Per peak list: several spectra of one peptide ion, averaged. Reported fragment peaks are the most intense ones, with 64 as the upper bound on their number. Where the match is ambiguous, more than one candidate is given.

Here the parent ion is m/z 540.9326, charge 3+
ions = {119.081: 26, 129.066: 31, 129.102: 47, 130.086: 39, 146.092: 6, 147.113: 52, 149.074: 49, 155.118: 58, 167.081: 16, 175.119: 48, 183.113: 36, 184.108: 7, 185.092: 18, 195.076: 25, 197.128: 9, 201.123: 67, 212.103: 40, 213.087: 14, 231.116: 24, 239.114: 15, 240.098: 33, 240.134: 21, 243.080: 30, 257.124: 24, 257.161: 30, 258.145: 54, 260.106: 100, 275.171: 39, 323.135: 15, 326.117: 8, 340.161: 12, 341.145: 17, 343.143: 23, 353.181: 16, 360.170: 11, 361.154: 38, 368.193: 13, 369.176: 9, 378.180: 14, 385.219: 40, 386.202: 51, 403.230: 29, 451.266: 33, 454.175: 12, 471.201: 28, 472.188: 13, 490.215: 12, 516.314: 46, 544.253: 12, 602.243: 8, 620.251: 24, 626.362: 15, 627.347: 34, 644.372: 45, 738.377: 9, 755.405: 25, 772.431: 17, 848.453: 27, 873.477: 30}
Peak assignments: {"147.113": "y1+", "275.171": "y2+", "403.230": "y3+", "516.314": "y4+", "644.372": "y5+", "772.431": "y6+", "873.477": "y7+", "260.106": "b2+", "361.154": "b3+", "620.251": "b5+", "129.102": "y1-H2O+", "130.086": "y1-NH3+", "257.161": "y2-H2O+", "258.145": "y2-NH3+", "385.219": "y3-H2O+", "386.202": "y3-NH3+", "627.347": "y5-NH3+", "755.405": "y6-NH3+", "243.080": "b2-NH3+", "343.143": "b3-H2O+", "471.201": "b4-H2O+", "472.188": "b4-NH3+", "602.243": "b5-H2O+", "257.124": "internal QQ"}
Candidate: MQTQMQTQQIQQK - almost certain, 99%
Modified residues: none; Formula: C65H113N21O23S2; Bonds covered: 10 of 12

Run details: This one is from Escherichia coli. Ion dissociation was performed by HCD.